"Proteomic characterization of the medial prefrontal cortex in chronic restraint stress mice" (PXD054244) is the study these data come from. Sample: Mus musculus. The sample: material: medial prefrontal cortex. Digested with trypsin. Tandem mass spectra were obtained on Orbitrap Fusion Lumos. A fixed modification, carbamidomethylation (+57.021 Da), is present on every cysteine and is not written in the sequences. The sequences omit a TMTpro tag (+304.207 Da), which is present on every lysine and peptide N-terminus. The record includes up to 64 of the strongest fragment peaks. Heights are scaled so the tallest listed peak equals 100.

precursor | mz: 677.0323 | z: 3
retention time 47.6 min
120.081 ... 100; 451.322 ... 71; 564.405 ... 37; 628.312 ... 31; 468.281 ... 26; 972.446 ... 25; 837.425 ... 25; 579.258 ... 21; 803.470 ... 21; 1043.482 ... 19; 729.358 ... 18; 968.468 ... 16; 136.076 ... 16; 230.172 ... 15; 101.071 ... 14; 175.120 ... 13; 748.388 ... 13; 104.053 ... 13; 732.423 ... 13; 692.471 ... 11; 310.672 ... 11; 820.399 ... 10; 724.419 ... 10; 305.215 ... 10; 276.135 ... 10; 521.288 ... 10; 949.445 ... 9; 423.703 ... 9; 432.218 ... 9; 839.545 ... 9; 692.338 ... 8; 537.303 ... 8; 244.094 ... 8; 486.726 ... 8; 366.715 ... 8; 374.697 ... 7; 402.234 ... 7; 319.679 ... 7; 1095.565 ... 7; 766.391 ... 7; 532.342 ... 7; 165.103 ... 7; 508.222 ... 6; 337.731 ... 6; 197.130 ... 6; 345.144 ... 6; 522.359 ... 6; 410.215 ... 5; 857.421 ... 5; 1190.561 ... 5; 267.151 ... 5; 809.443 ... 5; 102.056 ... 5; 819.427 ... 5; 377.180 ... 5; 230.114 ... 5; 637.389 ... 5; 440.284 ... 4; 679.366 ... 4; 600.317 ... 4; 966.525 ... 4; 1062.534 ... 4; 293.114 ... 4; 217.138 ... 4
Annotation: 101.071 is Q immonium, 120.081 is F immonium, 136.076 is Y immonium, 230.114 is internal-TQ, 244.094 is internal-QD, 276.135 is internal-FQ, 305.215 is tag ion, 345.144 is internal-TQD, 440.284 is a1, 451.322 is y1, 468.281 is b1, 564.405 is y2, 600.317 is a2, 628.312 is b2, 692.471 is y3, 729.358 is b3, 839.545 is y4, 857.421 is b4, 972.446 is b5, 1043.482 is b6, 1190.561 is b7
Potential peptides:
1. YCTQDAFFQIK 99%
Calculated monoisotopic mass: 2028.0636 Da
Precursor mass error: +5.7 ppm
Share of listed intensity explained: 53%
Protein's organism: Mus musculus
Further peaks fit a co-eluting peptide: QVAEAYEVLSDAK, 3+, precursor 677.72. Ions: 522.359 is y2, 532.342 is b2, 637.389 is y3, 724.419 is y4, 732.423 is b4, 966.525 is b6, 1095.565 is b7